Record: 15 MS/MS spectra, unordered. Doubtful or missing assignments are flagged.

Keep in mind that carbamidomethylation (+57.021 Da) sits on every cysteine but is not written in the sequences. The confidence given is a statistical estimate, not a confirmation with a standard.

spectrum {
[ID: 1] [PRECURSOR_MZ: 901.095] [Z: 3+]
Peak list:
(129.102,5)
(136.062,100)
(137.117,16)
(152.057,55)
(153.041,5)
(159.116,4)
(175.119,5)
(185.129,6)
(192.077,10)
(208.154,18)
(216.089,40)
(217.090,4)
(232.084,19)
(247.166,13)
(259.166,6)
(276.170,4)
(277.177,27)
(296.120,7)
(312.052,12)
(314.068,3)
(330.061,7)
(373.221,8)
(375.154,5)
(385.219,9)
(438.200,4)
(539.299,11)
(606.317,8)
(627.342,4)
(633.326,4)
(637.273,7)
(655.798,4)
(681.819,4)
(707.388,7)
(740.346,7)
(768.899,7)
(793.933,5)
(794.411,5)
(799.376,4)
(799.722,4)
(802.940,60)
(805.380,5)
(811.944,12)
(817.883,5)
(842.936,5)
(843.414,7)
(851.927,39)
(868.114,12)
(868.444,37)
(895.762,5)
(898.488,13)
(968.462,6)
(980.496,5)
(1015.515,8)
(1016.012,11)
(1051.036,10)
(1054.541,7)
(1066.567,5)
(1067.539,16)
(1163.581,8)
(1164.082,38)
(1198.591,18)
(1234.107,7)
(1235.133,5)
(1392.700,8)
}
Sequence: unknown

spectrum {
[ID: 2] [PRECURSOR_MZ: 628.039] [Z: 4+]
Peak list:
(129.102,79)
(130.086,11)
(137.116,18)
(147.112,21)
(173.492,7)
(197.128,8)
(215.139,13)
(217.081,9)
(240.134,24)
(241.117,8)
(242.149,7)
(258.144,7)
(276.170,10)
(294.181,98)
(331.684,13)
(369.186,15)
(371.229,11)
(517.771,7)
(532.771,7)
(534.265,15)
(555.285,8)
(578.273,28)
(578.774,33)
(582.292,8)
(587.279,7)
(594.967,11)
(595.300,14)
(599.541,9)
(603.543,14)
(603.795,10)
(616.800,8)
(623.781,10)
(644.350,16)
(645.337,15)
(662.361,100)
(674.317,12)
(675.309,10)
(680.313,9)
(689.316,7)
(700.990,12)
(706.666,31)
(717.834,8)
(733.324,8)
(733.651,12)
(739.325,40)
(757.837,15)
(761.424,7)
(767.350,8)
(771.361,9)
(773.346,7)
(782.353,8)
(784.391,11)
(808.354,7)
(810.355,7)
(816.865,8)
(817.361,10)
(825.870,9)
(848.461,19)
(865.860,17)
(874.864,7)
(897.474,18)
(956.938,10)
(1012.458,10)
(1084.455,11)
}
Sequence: KEIQNGNLHES(+79.97)DSESVPRDFK (confidence 98%)
Assigned peaks: 129.102 = y1-H2O, 130.086 = y1-NH3, 147.112 = y1, 197.128 = int VP, 217.081 = int SE, 240.134 = b2-H2O, 241.117 = b2-NH3, 242.149 = int IQ, 258.144 = b2, 276.170 = y2-H2O, 294.181 = y2, 331.684 = y5 2+, 369.186 = int PRD, 371.229 = b3, 517.771 = b9 2+, 532.771 = y9 2+, 582.292 = b10 2+, 603.543 = precursor-H3PO4 4+, 603.795 = precursor-H3PO4 4+ iso1, 616.800 = b11-H3PO4 2+, 623.781 = precursor-NH3 4+, 644.350 = y5-H2O, 645.337 = y5-NH3, 662.361 = y5, 674.317 = b12-H3PO4 2+, 689.316 = y12-H3PO4 2+, 717.834 = b13-H3PO4 2+, 739.325 = b19 3+, 761.424 = y6, 782.353 = b14-H3PO4 2+, 784.391 = b7, 825.870 = b15-H3PO4 2+, 848.461 = y7, 865.860 = b15-H2O 2+, 874.864 = b15 2+, 897.474 = b8, 956.938 = y17-H3PO4 2+

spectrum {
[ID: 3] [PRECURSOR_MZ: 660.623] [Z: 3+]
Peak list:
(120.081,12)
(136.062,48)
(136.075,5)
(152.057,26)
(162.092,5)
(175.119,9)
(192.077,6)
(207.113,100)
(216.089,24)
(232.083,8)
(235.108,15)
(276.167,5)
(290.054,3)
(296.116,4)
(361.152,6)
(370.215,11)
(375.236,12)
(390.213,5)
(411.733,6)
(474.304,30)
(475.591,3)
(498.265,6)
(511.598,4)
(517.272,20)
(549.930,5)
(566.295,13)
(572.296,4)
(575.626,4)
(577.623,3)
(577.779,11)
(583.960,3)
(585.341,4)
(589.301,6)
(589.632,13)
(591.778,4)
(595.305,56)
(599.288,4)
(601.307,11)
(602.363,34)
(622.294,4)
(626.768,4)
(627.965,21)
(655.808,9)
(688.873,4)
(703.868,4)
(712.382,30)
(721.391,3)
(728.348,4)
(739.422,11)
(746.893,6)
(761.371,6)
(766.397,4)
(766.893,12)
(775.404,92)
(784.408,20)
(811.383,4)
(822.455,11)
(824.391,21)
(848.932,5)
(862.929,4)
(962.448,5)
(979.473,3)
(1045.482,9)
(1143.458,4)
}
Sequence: SFGS(+79.97)PNRAYT(+79.97)HQVVTR (confidence 95%)
Assigned peaks: 120.081 = imm(F), 136.075 = imm(Y), 175.119 = y1, 207.113 = a2, 235.108 = b2, 276.167 = y2, 361.152 = b4-H3PO4, 370.215 = y6 2+, 375.236 = y3, 411.733 = y7-H3PO4 2+, 474.304 = y4, 585.341 = y5-NH3, 602.363 = y5, 627.965 = precursor-H3PO4 3+, 712.382 = y12-H3PO4 2+, 728.348 = b7-H3PO4, 739.422 = y6, 761.371 = y12 2+, 822.455 = y7-H3PO4, 824.391 = y14-H3PO4 2+, 962.448 = b9-H3PO4, 1143.458 = b10-H3PO4

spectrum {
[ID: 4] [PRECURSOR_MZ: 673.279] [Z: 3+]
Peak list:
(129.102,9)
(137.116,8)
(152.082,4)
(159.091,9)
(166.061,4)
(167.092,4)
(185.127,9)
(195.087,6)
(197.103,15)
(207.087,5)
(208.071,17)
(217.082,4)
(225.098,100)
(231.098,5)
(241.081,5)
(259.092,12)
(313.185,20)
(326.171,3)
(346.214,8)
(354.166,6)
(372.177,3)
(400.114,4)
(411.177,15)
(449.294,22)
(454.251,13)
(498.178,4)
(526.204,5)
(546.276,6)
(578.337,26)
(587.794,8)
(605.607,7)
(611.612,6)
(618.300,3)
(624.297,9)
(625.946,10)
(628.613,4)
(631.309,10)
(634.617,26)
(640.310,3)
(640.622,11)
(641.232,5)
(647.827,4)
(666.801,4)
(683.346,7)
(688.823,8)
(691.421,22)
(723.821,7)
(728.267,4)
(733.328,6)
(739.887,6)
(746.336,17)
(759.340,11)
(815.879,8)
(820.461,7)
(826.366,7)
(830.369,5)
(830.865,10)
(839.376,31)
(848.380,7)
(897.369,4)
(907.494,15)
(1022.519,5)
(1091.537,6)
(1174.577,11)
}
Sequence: SHWDDSTS(+79.97)DSELEK(+8.01)GAR(+10.01) (confidence 95%)
Assigned peaks: 159.091 = imm(W), 185.127 = y1, 197.103 = a2, 207.087 = b2-H2O, 217.082 = int SE, 225.098 = b2, 313.185 = y3, 346.214 = y6 2+, 354.166 = int ELE-H2O, 372.177 = int ELE, 411.177 = b3, 449.294 = y4, 454.251 = y8 2+, 526.204 = b4, 546.276 = y10-H3PO4 2+, 578.337 = y5, 640.310 = y12-H3PO4 2+, 640.622 = precursor-H3PO4 3+, 641.232 = b5, 691.421 = y6, 728.267 = b6, 820.461 = y7, 848.380 = y15-H3PO4 2+, 897.369 = y15 2+, 907.494 = y8, 1022.519 = y9, 1091.537 = y10-H3PO4

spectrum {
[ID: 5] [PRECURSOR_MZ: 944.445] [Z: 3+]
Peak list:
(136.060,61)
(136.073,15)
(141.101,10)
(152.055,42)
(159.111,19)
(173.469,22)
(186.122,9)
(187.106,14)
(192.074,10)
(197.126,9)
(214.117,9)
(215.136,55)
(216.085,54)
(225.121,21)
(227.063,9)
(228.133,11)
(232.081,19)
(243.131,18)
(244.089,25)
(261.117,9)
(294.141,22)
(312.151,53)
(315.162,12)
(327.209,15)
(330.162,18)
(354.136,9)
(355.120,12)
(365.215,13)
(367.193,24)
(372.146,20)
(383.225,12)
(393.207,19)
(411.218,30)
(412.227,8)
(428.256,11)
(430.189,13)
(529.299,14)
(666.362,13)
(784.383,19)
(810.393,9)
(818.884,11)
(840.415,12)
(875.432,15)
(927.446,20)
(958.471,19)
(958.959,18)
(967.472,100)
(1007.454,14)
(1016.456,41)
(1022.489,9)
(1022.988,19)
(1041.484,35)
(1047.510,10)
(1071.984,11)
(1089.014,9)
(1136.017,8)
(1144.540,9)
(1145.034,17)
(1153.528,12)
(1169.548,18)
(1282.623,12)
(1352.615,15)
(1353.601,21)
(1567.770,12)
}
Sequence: ELSVQDQPSLS(+79.97)PTSLQNSSSHTTTAK(+8.01) (confidence 98%)
Assigned peaks: 159.111 = int SV-CO, 187.106 = int SV, 215.136 = a2, 225.121 = b2-H2O, 228.133 = int VQ, 243.131 = b2, 244.089 = int QD, 312.151 = b3-H2O, 315.162 = int SVQ, 327.209 = y3, 330.162 = b3, 372.146 = int QDQ, 411.218 = b4-H2O, 412.227 = b4-H2O iso1, 428.256 = y4, 430.189 = int SVQD, 529.299 = y5, 666.362 = y6, 784.383 = y15 2+, 818.884 = y16-H3PO4 2+, 840.415 = y8, 875.432 = y17-H3PO4 2+, 927.446 = y9, 967.472 = y19-H3PO4 2+, 1007.454 = y19-H2O 2+, 1016.456 = y19 2+, 1041.484 = y10, 1071.984 = y20-NH3 2+, 1089.014 = y21-H3PO4 2+, 1153.528 = b22-H3PO4 2+, 1169.548 = y11, 1282.623 = y12, 1352.615 = y13-NH3, 1353.601 = y13-NH3 iso1, 1567.770 = y15

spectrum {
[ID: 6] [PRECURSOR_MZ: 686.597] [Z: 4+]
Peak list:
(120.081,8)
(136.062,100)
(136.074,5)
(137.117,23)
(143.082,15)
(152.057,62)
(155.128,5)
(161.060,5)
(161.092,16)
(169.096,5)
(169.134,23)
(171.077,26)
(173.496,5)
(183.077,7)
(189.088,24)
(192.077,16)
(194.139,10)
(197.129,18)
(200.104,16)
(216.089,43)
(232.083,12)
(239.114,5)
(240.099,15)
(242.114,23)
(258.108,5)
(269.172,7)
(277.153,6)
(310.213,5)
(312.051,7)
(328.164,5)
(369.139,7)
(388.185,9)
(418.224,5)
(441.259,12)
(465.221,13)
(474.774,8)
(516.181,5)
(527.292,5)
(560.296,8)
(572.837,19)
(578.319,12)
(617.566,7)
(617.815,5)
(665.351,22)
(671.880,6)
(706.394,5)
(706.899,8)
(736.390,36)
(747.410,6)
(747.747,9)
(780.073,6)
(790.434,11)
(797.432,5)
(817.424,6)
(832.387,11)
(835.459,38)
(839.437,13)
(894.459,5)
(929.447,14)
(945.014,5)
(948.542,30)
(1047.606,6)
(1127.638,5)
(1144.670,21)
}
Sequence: STAQQELDGK(+8.01)PAS(+79.97)PTPVIVASHTANK(+8.01) (confidence 95%)
Assigned peaks: 137.117 = y1-H2O, 155.128 = y1, 161.092 = a2, 169.096 = int PA, 169.134 = int PV-CO, 171.077 = b2-H2O, 189.088 = b2, 194.139 = int GK(+8.01), 197.129 = int PV, 200.104 = int AQ, 239.114 = int HT, 240.099 = int QE-H2O, 242.114 = b3-H2O, 258.108 = int QE, 269.172 = y2, 310.213 = int PVI, 328.164 = int AQQ, 388.185 = b4, 441.259 = y4, 474.774 = y9 2+, 572.837 = y11 2+, 578.319 = y5, 617.815 = b12 2+, 665.351 = y6, 671.880 = y13 2+, 706.394 = y14-H3PO4 2+, 736.390 = y7, 790.434 = y16-H3PO4 2+, 835.459 = y8, 839.437 = y16 2+, 948.542 = y9, 1047.606 = y10, 1127.638 = y11-NH3, 1144.670 = y11

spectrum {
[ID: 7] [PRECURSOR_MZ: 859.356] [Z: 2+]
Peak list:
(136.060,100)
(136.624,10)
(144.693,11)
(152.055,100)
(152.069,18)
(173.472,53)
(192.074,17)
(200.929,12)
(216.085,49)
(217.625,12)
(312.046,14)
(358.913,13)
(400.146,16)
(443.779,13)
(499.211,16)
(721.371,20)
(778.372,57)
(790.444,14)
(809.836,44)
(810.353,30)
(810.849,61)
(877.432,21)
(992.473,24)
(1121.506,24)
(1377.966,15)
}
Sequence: unassigned

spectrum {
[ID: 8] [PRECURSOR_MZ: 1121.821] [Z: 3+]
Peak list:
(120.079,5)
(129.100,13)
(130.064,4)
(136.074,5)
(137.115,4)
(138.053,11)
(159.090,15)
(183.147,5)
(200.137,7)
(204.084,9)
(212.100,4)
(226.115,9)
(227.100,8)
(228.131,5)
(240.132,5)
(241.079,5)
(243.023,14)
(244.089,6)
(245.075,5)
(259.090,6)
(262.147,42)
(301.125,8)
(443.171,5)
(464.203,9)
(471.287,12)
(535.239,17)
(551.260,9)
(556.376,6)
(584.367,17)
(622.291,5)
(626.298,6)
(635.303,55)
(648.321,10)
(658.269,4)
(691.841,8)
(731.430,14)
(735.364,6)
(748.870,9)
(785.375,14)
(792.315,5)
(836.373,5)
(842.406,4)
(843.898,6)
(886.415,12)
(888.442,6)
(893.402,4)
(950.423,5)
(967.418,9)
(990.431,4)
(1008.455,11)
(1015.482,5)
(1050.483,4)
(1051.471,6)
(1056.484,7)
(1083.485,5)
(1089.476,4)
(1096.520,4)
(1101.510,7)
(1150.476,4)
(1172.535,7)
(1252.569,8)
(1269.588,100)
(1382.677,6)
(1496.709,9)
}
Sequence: KASALLFS(+79.97)S(+79.97)DEEDQWNIPASQTHLASDSR (confidence 99%)
Assigned peaks: 120.079 = imm(F), 159.090 = imm(W), 200.137 = b2, 228.131 = int NI, 241.079 = int EE-H2O, 244.089 = int DQ, 245.075 = int DE, 259.090 = int EE, 262.147 = y2, 301.125 = int WN, 464.203 = y4, 471.287 = b5, 535.239 = y5, 551.260 = y10 2+, 556.376 = a6, 584.367 = b6, 622.291 = int PASQTH, 626.298 = y12-H2O 2+, 635.303 = y12 2+, 648.321 = y6, 691.841 = y13 2+, 731.430 = b7, 748.870 = y14 2+, 785.375 = y7, 792.315 = b14-H3PO4 2+, 886.415 = y8, 1083.485 = y10-H2O, 1101.510 = y10, 1172.535 = y11, 1252.569 = y12-NH3, 1269.588 = y12, 1382.677 = y13, 1496.709 = y14

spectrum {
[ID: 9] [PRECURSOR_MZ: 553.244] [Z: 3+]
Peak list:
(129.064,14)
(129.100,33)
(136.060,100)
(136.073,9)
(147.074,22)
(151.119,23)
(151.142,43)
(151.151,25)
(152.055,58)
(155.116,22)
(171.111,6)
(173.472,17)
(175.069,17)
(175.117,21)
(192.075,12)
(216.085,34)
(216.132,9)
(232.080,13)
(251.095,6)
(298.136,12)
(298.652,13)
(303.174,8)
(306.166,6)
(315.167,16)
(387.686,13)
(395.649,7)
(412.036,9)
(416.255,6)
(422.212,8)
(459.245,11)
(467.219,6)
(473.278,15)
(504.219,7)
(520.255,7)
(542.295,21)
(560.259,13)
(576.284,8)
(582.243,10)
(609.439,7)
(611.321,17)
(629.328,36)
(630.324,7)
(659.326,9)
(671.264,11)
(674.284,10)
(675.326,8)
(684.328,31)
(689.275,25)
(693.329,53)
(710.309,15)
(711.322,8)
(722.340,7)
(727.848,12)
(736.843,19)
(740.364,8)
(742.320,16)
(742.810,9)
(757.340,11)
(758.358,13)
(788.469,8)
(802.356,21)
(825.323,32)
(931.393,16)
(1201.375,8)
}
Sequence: SSGGREDLESS(+79.97)GLQR (confidence 95%) or SSGGREDLES(+79.97)SGLQR (confidence 5%)
Too few site-determining ions to place the modification firmly.
Assigned peaks for the leading candidate: 147.074 = a2, 175.069 = b2, 175.117 = y1, 303.174 = y2, 315.167 = y6-H3PO4 2+, 416.255 = y3, 473.278 = y4, 542.295 = y5-H3PO4, 629.328 = y6-H3PO4, 630.324 = y6-H3PO4 iso1, 671.264 = b7-H2O, 689.275 = b7, 736.843 = y14-H3PO4 2+, 802.356 = b8, 931.393 = b9

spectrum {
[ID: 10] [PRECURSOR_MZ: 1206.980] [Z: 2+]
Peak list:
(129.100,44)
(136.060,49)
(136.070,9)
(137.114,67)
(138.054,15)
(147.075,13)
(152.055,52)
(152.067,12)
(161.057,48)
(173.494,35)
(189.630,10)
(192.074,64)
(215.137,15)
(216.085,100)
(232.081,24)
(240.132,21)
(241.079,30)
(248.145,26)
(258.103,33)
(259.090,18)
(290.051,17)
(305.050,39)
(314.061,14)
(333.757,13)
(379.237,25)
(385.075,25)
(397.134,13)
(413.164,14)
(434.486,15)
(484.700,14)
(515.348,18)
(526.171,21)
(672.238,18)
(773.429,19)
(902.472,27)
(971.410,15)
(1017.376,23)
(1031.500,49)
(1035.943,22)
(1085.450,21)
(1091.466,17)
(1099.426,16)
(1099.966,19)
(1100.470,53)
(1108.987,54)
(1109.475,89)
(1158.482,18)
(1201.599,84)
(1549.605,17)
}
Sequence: no reliable match

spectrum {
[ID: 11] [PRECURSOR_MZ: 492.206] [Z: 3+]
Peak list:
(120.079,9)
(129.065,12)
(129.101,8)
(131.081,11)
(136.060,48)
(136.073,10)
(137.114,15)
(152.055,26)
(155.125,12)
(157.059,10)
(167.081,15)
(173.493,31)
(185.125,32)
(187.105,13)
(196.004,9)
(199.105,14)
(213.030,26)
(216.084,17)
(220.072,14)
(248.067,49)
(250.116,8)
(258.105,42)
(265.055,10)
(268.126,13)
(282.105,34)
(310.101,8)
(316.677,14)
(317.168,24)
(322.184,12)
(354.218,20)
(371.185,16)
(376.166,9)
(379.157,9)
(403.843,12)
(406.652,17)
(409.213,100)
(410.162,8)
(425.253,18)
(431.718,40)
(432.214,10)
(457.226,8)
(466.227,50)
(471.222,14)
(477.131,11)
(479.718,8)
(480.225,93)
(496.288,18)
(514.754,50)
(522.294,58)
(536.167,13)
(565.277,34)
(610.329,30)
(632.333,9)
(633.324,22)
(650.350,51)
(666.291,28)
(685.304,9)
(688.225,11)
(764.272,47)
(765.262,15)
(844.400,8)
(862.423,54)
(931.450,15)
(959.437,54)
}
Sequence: SCTPS(+79.97)PDQISHR(+10.01) (confidence 99%)
Assigned peaks: 185.125 = y1, 199.105 = int TP, 220.072 = a2, 248.067 = b2, 265.055 = int PS(+79.97), 316.677 = y5-H2O 2+, 317.168 = y5-NH3 2+, 322.184 = y2, 376.166 = y9 3+, 409.213 = y3, 431.718 = y7 2+, 432.214 = y7 2+ iso1, 466.227 = y8-H3PO4 2+, 477.131 = int PS(+79.97)PD, 514.754 = y9-H3PO4 2+, 522.294 = y4, 565.277 = y10-H3PO4 2+, 633.324 = y5-NH3, 650.350 = y5, 862.423 = y7, 931.450 = y8-H3PO4

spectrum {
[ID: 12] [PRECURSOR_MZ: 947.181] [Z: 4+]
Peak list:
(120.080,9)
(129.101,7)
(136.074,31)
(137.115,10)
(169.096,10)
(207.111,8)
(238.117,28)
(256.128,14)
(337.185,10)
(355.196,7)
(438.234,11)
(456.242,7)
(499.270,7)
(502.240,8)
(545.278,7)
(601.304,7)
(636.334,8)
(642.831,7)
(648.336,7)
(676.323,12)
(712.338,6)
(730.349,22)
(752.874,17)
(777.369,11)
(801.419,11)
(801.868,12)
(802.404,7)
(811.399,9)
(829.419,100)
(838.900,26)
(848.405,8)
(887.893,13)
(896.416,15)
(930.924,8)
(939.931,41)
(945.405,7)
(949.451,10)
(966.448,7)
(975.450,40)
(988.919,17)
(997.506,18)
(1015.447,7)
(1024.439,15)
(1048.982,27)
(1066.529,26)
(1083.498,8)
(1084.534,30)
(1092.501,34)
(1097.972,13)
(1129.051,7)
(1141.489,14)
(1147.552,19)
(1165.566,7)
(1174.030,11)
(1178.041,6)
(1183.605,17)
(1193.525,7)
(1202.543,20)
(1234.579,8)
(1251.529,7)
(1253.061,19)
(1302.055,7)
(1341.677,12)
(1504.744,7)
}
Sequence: K(+8.01)YSDVEVPASVTGYSFASDGDSGTCSPLR(+10.01)HS(+79.97)FQK(+8.01) (confidence 50%) or K(+8.01)YSDVEVPASVTGYSFASDGDSGTCS(+79.97)PLR(+10.01)HSFQK(+8.01) (confidence 35%) or K(+8.01)YSDVEVPASVTGYSFASDGDS(+79.97)GTCSPLR(+10.01)HSFQK(+8.01) (confidence 10%)
Too few site-determining ions to place the modification firmly.
Assigned peaks for the leading candidate: 120.080 = imm(F), 136.074 = imm(Y), 137.115 = y1-H2O, 169.096 = int PA, 238.117 = int PAS-H2O, 256.128 = int PAS, 355.196 = int VPAS, 456.242 = int PASVT, 502.240 = b4, 601.304 = b5, 636.334 = y5-H3PO4, 642.831 = b12 2+, 712.338 = b6-H2O, 730.349 = b6, 752.874 = b14 2+, 801.419 = a7, 801.868 = y13 2+, 811.399 = b7-H2O, 829.419 = b7, 838.900 = y15-H3PO4 2+, 887.893 = y15 2+, 945.405 = y16 2+, 975.450 = y18-H3PO4 2+, 988.919 = y17 2+, 997.506 = b9, 1024.439 = y18 2+, 1048.982 = y19-H3PO4 2+, 1066.529 = b10-H2O, 1083.498 = b21-H2O 2+, 1084.534 = b10, 1092.501 = b21 2+, 1097.972 = y19 2+, 1141.489 = y20 2+, 1174.030 = y21-H3PO4 2+, 1183.605 = b11, 1202.543 = y22-H3PO4 2+, 1251.529 = y22 2+, 1253.061 = y23-H3PO4 2+, 1302.055 = y23 2+, 1341.677 = b13, 1504.744 = b14

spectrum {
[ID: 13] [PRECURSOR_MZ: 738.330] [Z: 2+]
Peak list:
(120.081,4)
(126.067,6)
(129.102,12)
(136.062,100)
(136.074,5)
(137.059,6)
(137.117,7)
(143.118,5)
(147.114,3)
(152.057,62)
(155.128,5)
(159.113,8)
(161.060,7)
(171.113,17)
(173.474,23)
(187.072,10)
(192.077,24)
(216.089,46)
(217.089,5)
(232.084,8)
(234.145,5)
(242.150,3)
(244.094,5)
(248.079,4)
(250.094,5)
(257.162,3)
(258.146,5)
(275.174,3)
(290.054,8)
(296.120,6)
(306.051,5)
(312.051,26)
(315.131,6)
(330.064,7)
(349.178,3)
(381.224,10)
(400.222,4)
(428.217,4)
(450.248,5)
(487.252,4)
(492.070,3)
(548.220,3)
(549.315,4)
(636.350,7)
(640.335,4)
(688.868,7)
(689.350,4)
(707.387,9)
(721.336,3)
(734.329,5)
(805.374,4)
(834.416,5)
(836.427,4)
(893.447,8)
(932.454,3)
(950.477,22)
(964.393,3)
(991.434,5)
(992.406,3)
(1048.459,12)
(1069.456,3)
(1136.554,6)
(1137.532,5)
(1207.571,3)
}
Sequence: LGAGEGGEASVS(+79.97)PEK(+8.01) (confidence 99%)
Assigned peaks: 137.117 = y1-H2O, 143.118 = a2, 155.128 = y1, 171.113 = b2, 242.150 = b3, 244.094 = int GEG, 258.146 = int ASV, 315.131 = int GAGE, 381.224 = y3, 400.222 = a5, 428.217 = b5, 450.248 = y4-H3PO4, 548.220 = y4, 549.315 = y5-H3PO4, 636.350 = y6-H3PO4, 689.350 = precursor-H3PO4 2+, 707.387 = y7-H3PO4, 734.329 = y6, 805.374 = y7, 836.427 = y8-H3PO4, 893.447 = y9-H3PO4, 950.477 = y10-H3PO4, 991.434 = y9, 1048.459 = y10, 1136.554 = y12-H3PO4, 1207.571 = y13-H3PO4

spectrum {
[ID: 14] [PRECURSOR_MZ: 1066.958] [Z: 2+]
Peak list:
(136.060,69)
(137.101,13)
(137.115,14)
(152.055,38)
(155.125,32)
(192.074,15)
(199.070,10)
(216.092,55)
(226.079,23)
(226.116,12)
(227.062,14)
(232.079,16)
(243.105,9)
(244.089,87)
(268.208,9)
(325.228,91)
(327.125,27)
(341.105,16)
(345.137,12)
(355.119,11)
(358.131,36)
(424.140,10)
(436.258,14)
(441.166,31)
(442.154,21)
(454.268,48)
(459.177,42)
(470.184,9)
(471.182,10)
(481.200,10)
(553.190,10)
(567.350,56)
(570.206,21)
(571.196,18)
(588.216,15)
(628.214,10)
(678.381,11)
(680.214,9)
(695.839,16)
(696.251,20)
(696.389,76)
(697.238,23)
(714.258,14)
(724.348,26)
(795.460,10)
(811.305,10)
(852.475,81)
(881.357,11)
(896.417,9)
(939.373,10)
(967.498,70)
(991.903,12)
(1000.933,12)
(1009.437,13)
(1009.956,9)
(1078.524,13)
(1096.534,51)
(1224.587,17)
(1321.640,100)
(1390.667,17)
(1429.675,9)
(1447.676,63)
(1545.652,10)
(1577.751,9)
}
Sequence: NENTEGS(+79.97)PQEDGVELEGLK(+8.01) (confidence 99%)
Assigned peaks: 137.115 = y1-H2O, 155.125 = y1, 216.092 = a2, 226.079 = b2-H2O, 226.116 = int PQ, 227.062 = b2-NH3, 244.089 = b2, 268.208 = y2, 325.228 = y3, 327.125 = int ENT-H2O, 341.105 = b3-NH3, 345.137 = int ENT, 358.131 = b3, 436.258 = y4-H2O, 441.166 = b4-H2O, 442.154 = b4-NH3, 454.268 = y4, 459.177 = b4, 470.184 = int PQED, 567.350 = y5, 570.206 = b5-H2O, 571.196 = b5-NH3, 588.216 = b5, 628.214 = b6-NH3, 678.381 = y6-H2O, 695.839 = y13-H3PO4 2+, 696.389 = y6, 714.258 = b7-H3PO4, 724.348 = y14-H3PO4 2+, 795.460 = y7, 811.305 = b8-H3PO4, 852.475 = y8, 896.417 = y17-H3PO4 2+, 939.373 = b9-H3PO4, 967.498 = y9, 1000.933 = y18-H2O 2+, 1078.524 = y10-H2O, 1096.534 = y10, 1224.587 = y11, 1321.640 = y12, 1390.667 = y13-H3PO4, 1447.676 = y14-H3PO4, 1545.652 = y14

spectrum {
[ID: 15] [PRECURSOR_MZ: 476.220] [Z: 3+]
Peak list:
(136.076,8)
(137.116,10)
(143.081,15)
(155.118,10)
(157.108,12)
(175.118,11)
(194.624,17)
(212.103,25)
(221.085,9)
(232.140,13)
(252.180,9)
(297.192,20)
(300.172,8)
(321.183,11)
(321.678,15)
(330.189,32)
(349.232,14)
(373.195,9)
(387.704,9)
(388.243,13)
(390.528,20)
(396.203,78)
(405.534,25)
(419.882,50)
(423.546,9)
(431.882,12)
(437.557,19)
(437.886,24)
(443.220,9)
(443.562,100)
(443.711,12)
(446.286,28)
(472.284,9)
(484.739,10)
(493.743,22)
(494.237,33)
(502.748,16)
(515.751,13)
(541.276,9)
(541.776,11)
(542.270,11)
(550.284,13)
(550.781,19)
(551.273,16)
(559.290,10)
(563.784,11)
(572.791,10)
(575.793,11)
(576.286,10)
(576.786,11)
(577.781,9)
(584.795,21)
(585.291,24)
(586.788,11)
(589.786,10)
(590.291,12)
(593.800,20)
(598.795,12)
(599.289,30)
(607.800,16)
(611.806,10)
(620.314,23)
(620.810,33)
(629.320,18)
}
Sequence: AAS(+79.97)LTEDRDRGR (confidence 85%) or AASLT(+79.97)EDRDRGR (confidence 15%)
Too few site-determining ions to place the modification firmly.
Assigned peaks for the leading candidate: 143.081 = b2, 157.108 = y1-H2O, 175.118 = y1, 194.624 = y3 2+, 212.103 = b3-H3PO4, 232.140 = y2, 321.183 = y5-H2O 2+, 321.678 = y5-NH3 2+, 330.189 = y5 2+, 373.195 = y9 3+, 387.704 = y6 2+, 388.243 = y3, 443.220 = y7-H2O 2+, 443.562 = precursor-H3PO4 3+, 443.711 = y7-NH3 2+, 493.743 = y8-H2O 2+, 494.237 = y8-NH3 2+, 502.748 = y8 2+, 550.284 = y9-H2O 2+, 550.781 = y9-NH3 2+, 551.273 = y9-NH3 2+ iso1, 559.290 = y9 2+, 577.781 = b11-H3PO4 2+, 593.800 = y10-H3PO4 2+, 629.320 = y11-H3PO4 2+

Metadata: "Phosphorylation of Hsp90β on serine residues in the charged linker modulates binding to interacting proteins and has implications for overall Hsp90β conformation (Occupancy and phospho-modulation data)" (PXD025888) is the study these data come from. The sample comes from Homo sapiens. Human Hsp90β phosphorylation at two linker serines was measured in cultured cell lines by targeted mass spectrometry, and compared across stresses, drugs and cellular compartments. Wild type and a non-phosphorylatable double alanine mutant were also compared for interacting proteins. Recorded on Orbitrap Fusion.